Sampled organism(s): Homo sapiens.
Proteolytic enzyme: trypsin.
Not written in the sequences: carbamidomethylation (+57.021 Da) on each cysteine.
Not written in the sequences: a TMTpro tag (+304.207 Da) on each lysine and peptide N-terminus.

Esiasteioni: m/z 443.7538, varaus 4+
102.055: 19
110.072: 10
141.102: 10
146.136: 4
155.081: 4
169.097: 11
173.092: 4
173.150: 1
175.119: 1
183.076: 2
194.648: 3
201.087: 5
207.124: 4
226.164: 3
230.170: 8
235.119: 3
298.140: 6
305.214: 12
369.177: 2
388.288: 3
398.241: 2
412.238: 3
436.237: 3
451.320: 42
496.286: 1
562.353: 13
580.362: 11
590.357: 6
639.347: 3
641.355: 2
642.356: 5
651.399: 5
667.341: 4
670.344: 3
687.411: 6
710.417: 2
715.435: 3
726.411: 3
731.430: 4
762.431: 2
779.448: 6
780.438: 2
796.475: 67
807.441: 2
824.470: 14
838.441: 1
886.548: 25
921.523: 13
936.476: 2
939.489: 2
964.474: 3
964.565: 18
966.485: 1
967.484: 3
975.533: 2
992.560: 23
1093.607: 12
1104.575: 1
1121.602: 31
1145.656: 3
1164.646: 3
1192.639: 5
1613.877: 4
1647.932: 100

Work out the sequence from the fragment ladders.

The precursor sits at m/z 443.7538 with charge 4+, so the neutral mass is 1770.986 Da.

Start at 19.018 (water plus a proton) and follow the y series from the C-terminus:
y1 451.320: +432.302 = K(+304.21)
y2 580.362: +129.042 = E
y3 651.399: +71.037 = A
y4 780.438: +129.039 = E
Last y ion to whole peptide (MH+): 991.56 = a gap, not read here

b ladder from the N-terminus, baseline proton = 1.007:
b2 590.357: +589.350 = perhaps E + R, or V + W, after taking off the terminal +304.21 (order unknown)
b3 687.411: +97.054 = P
b4 824.470: +137.059 = H
b5 921.523: +97.053 = P
b6 992.560: +71.037 = A
b7 1121.602: +129.042 = E
b8 1192.639: +71.037 = A
(MH+ - H2O) less the final b ion: 561.34 = perhaps E + K(+304.21) (order unknown)

The steps fix {589.350}PHPAEAEK, where a mass stands for residues that they leave open.

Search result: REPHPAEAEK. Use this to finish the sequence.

[TMTpro]-RE weighs 589.351, for the gap of 589.350.
Peptide mass: 1770.987 Da (calculated).

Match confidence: almost certain
Annotated peaks: 102.055 [imm E]; 110.072 [imm H]; 226.164 [y1(2+)]; 298.140 [internal-PAE]; 305.214 [tag ion]; 369.177 [internal-PAEA]; 451.320 [y1]; 562.353 [y2-18]; 580.362 [y2]; 590.357 [b2]; 651.399 [y3]; 687.411 [b3]; 762.431 [y4-18]; 780.438 [y4]; 796.475 [a4]; 807.441 [b4-17]; 824.470 [b4]; 921.523 [b5]; 964.565 [a6]; 975.533 [b6-17]; 992.560 [b6]; 1093.607 [a7]; 1104.575 [b7-17]; 1121.602 [b7]; 1164.646 [a8]; 1192.639 [b8]